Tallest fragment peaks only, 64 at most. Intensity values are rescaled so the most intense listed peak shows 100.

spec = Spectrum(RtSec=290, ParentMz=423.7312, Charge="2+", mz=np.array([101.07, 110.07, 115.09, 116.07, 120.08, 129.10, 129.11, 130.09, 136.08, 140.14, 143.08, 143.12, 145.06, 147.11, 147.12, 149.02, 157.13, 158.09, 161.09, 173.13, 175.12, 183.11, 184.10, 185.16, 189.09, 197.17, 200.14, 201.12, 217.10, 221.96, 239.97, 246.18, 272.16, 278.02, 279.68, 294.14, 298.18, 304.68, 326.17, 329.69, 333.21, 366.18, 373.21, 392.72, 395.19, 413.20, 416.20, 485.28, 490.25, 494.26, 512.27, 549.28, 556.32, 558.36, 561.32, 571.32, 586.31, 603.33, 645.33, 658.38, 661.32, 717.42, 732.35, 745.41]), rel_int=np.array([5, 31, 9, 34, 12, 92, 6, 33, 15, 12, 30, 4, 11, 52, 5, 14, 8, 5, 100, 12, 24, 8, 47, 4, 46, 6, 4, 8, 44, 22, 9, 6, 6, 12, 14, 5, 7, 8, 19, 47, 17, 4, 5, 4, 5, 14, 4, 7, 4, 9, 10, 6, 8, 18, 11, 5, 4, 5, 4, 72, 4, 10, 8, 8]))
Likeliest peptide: TSPK(succ)SVK
Confidence: confident, 99%
PTMs: succinylation on K4 | Calculated mass: 845.4494 Da | Matched intensity: 48% | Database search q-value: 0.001 | Organism: Mus musculus | Neutral mass: 845.448 Da
Fragment ions:
161.09 a2
129.10 y1-H2O
658.38 y5
147.11 y1
329.69 y5++
189.09 b2
130.09 y1-NH3
333.21 y3
413.20 SPK(succ) internal
561.32 y4
512.27 PK(succ)SV internal
745.41 y6
272.16 y4-H2O++
246.18 y2
395.19 SPK(succ)-H2O internal
373.21 y6++

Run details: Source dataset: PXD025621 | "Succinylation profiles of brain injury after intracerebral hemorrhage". Sampled organism(s): Mus musculus. The sample: strain: C57BL/6; material: brain tissue; treatment: sham (saline injection); time: 3 days after surgery; extract: succinyllysine-enriched peptides. Proteolysis: trypsin. The measurements used Q Exactive HF as the mass spectrometer and HCD for fragmentation.